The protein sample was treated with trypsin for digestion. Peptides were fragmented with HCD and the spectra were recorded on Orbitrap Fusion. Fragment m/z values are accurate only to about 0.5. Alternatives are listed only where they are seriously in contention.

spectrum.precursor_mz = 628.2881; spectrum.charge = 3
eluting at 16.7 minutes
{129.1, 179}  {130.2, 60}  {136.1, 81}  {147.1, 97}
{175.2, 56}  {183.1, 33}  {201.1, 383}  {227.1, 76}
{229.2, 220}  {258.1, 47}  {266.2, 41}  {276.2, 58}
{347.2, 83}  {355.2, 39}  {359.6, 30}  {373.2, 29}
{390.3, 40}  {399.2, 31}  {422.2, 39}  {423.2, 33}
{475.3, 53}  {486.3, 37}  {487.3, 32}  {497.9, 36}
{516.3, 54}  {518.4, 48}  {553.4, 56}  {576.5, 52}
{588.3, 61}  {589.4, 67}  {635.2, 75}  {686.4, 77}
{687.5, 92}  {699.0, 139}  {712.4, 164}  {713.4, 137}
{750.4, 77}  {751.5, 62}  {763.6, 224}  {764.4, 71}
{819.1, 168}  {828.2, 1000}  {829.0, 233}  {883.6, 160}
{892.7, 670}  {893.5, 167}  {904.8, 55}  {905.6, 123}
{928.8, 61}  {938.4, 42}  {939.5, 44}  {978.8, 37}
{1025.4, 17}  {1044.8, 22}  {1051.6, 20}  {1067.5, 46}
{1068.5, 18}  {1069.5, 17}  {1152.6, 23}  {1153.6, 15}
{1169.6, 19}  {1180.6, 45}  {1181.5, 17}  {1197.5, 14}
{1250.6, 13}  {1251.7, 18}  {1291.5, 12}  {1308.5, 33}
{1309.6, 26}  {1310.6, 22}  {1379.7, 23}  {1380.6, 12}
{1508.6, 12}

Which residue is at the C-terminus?
K = lysine.

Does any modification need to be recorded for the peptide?
No, nothing to report.

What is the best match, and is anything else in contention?
VEEEEERCQYLQAEK (near certain, 99%)

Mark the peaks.
y13^2 = 828.2, y14^2 = 892.7, a2 = 201.1, y12^2 = 763.6, b2 = 229.2, y1-H2O = 129.1, y13-H2O^2 = 819.1, y14-H2O^2 = 883.6, y11^2 = 699.0, y1 = 147.1, y3 = 347.2, imm(Y) = 136.1, y2 = 276.2, y4 = 475.3, y2-H2O = 258.1, y11-NH3 = 1379.7, y11-NH3 iso1 = 1380.6